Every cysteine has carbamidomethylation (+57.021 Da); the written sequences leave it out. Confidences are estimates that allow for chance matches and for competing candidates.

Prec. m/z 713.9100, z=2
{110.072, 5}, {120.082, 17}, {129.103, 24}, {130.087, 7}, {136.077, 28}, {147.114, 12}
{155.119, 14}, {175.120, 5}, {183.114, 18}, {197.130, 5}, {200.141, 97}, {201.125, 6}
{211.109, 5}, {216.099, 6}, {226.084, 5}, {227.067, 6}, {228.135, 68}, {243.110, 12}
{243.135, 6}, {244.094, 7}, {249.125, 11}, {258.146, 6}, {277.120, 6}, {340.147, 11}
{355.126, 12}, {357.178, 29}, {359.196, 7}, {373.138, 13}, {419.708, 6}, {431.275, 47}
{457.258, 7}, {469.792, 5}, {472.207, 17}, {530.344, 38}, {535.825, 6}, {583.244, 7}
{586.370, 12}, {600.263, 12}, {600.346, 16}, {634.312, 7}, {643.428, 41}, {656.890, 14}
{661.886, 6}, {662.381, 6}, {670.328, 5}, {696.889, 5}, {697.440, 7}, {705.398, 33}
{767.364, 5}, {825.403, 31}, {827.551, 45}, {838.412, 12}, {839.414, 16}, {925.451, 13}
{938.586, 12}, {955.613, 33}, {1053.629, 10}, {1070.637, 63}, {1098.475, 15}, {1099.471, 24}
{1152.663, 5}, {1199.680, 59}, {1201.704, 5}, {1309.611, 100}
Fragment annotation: {"200.14": "a(2)", "228.14": "b(2)", "1070.64": "y(9)", "1199.68": "y(10)", "431.28": "y(3)", "827.55": "y(7)", "643.43": "y(5)", "530.34": "y(4)", "705.40": "precursor-NH3++", "955.61": "y(8)", "357.18": "b(3)", "129.10": "y(1)-H2O", "472.21": "b(4)", "600.35": "y(10)++", "656.89": "y(11)++", "373.14": "internal-EDQ", "600.26": "b(5)", "938.59": "y(8)-NH3", "147.11": "y(1)", "355.13": "internal-EDQ-H2O", "130.09": "y(1)-NH3", "583.24": "b(5)-NH3", "244.09": "internal-DQ", "697.44": "y(6)-NH3", "216.10": "internal-DQ-CO", "243.14": "internal-LE", "535.83": "y(9)++", "258.15": "y(2)-NH3", "469.79": "y(8)-NH3++", "767.36": "b(7)-NH3", "211.11": "b(2)-NH3"}
Sequences that fit: {"NLEDQIALVRQK": "confident"}
Chemical formula: C61H107N19O20
Theoretical neutral mass: 1425.7940 Da
Mass error: +8.0 ppm
Intensity explained: 63%
Bonds covered: 9 of 11
Source protein: Syncoilin (SYNC, Q9H7C4)
Residues: 391-402
Protein's organism: Homo sapiens

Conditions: Sampled organism(s): Homo sapiens. The proteins underwent trypsin digestion. Method used for fragmentation: HCD.